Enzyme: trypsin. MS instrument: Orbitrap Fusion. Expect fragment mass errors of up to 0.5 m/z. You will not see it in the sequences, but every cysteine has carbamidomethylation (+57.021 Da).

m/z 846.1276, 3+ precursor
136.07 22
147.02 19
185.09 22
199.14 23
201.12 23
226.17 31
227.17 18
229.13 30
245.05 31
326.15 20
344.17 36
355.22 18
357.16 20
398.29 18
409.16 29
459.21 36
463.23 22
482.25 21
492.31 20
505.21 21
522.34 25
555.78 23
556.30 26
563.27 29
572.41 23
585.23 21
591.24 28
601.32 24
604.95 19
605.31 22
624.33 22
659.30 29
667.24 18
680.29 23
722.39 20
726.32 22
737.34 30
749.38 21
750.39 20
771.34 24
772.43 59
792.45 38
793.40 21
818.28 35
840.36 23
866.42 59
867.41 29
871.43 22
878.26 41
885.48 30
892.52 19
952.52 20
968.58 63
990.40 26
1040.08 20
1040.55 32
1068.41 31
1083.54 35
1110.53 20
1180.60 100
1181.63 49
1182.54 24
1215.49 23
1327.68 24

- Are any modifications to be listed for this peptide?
  Affirmative: oxidation on M10.

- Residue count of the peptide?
  The peptide is 24 residues long.

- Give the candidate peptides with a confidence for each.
  PKEPATLEPM(+15.99)VFPDPVISIAVAAK
Certainty: 99%

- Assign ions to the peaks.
  y1 147.02
b2 226.17
b3 355.22
y5 459.21
b9(2+) 482.25
b5-H2O 505.21
b10(2+) 555.78
y6 572.41
y12(2+) 591.24
b11(2+) 605.31
b6 624.33
y7 659.30
b7 737.34
y8 772.43
parent-H2O(3+) 840.36
b8 866.42
b8 M+1 867.41
y9 871.43
y10 968.58
y11 1083.54
b10 1110.53
y12 1180.60
y12 M+1 1181.63
y13 1327.68